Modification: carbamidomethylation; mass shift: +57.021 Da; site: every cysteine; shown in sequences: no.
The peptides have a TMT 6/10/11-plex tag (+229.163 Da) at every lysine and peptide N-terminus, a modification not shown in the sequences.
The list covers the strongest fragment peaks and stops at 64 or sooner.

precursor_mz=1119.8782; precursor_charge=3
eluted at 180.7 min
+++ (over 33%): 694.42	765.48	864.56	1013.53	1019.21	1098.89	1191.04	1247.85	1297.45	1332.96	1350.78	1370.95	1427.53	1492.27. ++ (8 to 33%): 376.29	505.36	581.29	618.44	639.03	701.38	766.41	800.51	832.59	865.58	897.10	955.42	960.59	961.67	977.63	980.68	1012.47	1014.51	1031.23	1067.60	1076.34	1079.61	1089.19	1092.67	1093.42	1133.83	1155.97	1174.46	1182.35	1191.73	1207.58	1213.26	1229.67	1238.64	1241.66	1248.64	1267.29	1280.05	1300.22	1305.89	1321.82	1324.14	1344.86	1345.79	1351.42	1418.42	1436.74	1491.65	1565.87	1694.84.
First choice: ITHIPGALEDEEEEEDNDDIVM(ox)LEK (prob. 99%)
PTMs: oxidation on M22
Precursor error: -2.8 ppm
Matched intensity: 61%
Protein: Lon protease homolog 2, peroxisomal (Lonp2, Q3MIB4)
Location: 251-275
Taxon: Rattus norvegicus
Peaks accounted for:
m/z 1297.45: b21^2+
m/z 1247.85: b20^2+
m/z 1098.89: y16^2+
m/z 1332.96: y21^2+
m/z 694.42: b4
m/z 1191.04: b19^2+
m/z 1370.95: b22^2+
m/z 765.48: y4
m/z 1019.21: b16^2+
m/z 864.56: y5
m/z 1427.53: b23^2+
m/z 1076.34: b17^2+
m/z 581.29: b9^2+ or b3
m/z 1092.67: y7
m/z 961.67: b15^2+
m/z 897.10: b14^2+
m/z 618.44: y3
m/z 1491.65: b24^2+
m/z 832.59: b13^2+
m/z 865.58: y5 13C
m/z 960.59: y6-NH3
m/z 1321.82: y9
m/z 1133.83: b18^2+
m/z 1207.58: y8
m/z 639.03: b10^2+
m/z 1694.84: y12
m/z 376.29: y1
m/z 1565.87: y11
m/z 1418.42: b23-H2O^2+
m/z 1436.74: y10
m/z 977.63: y6
m/z 505.36: y2
m/z 1238.64: b20-H2O^2+
m/z 766.41: y4 13C

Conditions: Sample from Rattus norvegicus. Sample details: strain: Han Wistar (RjHan:WI); time: 12 weeks on diet; diet: CDAA and CSAA animals mixed in one TMT plex. Peptides were produced with trypsin as the protease. Recorded with CID fragmentation (instrument: Orbitrap Fusion Lumos). Fragment masses are of low resolution, good to about 0.5 m/z.